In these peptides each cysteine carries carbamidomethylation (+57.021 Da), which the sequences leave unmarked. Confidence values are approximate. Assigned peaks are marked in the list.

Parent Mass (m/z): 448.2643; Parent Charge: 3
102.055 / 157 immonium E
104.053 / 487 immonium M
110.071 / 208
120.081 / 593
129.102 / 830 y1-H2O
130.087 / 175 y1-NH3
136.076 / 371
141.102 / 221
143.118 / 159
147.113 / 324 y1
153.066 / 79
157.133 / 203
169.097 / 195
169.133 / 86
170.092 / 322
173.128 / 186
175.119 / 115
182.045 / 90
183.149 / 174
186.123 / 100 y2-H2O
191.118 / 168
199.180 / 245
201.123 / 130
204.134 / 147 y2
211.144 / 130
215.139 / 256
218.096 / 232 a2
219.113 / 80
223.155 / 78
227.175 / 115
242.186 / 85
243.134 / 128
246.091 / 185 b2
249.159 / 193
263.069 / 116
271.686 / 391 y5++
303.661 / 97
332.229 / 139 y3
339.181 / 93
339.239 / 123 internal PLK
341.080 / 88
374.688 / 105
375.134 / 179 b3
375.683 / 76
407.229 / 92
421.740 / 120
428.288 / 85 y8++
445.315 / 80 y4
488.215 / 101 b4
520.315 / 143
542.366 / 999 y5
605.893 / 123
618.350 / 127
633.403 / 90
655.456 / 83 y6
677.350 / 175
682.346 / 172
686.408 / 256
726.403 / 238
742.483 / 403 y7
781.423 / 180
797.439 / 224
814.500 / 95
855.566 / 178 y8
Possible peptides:
1) NMEIISIPLKGK, 99%
PTMs: none | Calculated monoisotopic mass: 1341.7690 Da | Mass error: +1.5 ppm | Backbone bonds with an ion: 10 of 11 | Neutral mass: 1341.771 Da

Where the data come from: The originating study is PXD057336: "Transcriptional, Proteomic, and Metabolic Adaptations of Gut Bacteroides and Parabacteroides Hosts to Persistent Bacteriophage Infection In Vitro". Peptides were produced with trypsin as the protease. The mass spectrometer used was Orbitrap Exploris 480, with HCD as the fragmentation method.